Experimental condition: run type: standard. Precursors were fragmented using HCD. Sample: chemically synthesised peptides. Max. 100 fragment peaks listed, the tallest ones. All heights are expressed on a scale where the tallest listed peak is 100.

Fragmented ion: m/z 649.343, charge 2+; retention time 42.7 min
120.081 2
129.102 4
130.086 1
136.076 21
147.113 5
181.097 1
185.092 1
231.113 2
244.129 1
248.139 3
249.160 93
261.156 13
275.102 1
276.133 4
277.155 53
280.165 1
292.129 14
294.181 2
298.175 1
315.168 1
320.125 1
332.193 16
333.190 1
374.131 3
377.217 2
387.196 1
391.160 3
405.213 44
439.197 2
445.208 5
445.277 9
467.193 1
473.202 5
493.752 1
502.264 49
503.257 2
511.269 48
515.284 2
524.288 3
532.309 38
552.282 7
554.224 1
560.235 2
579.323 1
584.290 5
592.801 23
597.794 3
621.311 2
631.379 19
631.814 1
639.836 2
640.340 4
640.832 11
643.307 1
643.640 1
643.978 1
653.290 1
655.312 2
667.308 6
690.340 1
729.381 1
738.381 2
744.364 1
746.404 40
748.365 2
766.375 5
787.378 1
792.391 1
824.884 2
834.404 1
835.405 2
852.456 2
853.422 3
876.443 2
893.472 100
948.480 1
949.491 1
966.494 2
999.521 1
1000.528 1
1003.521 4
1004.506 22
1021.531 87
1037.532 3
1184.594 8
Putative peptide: LYQFDVSLANK [0.99]
Calculated mass: 1296.6714 Da | Matched intensity: 92% | Cleavages seen: 10 of 10
Peak annotations: y1 at 147.113, y2 at 261.156, y3 at 332.193, y4 at 445.277, y5 at 532.309, y6 at 631.379, y7 at 746.404, y8 at 893.472, y9 at 1021.531, y9^2 at 511.269, y10 at 1184.594, y10^2 at 592.801, b2 at 277.155, b3 at 405.213, b4 at 552.282, b5 at 667.308, b6 at 766.375, b8 at 966.494, b9 at 1037.532, y1-H2O at 129.102, y1-NH3 at 130.086, y2-NH3 at 244.129, y3-NH3 at 315.168, y5-NH3 at 515.284, y7-NH3 at 729.381, y8-NH3 at 876.443, y9-H2O at 1003.521, y9-NH3 at 1004.506, y9-H2O^2 at 502.264, y10-NH3^2 at 584.290, b6-H2O at 748.365, b7-H2O at 835.405, b8-H2O at 948.480, a2 at 249.160, a3 at 377.217, a4 at 524.288, a6 at 738.381, prec-H2O^2 at 640.340, prec-NH3^2 at 640.832, QF-CO internal at 248.139, QF internal at 276.133, YQ internal at 292.129, QFD internal at 391.160, YQF internal at 439.197, YQFD internal at 554.224, F immonium at 120.081, Y immonium at 136.076, b8-H2O isotope at 949.491